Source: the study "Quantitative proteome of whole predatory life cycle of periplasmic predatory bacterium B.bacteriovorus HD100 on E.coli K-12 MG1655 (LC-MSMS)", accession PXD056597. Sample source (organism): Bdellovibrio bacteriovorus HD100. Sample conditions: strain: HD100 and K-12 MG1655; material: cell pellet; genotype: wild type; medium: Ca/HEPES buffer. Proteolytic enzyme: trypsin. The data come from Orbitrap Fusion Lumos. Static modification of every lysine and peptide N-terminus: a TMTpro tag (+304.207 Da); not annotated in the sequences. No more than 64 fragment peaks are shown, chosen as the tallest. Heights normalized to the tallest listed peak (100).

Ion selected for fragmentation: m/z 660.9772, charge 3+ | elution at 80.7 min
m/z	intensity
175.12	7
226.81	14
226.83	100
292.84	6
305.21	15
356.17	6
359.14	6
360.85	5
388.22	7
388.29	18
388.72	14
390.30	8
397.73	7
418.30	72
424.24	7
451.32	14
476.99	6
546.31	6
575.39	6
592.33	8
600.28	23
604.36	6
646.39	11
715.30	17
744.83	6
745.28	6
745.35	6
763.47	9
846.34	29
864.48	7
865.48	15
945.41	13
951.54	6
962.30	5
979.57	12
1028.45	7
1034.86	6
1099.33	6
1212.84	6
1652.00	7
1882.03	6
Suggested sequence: LPMNEM[+15.9949]VMDFYDR (0.70) / LPM[+15.9949]NEMVMDFYDR (0.30)
The site of the modification is ambiguous.
Protein's organism: Bdellovibrio bacteriovorus
Precursor neutral mass: 1979.910 Da
Assigned peaks under the best match: 418.30: b1, 846.34: y6, 600.28: y4, 715.30: y5, 305.21: whole tag, 945.41: y7, 646.39: b3, 390.30: a1, 175.12: y1, 1028.45: y8-CH4SO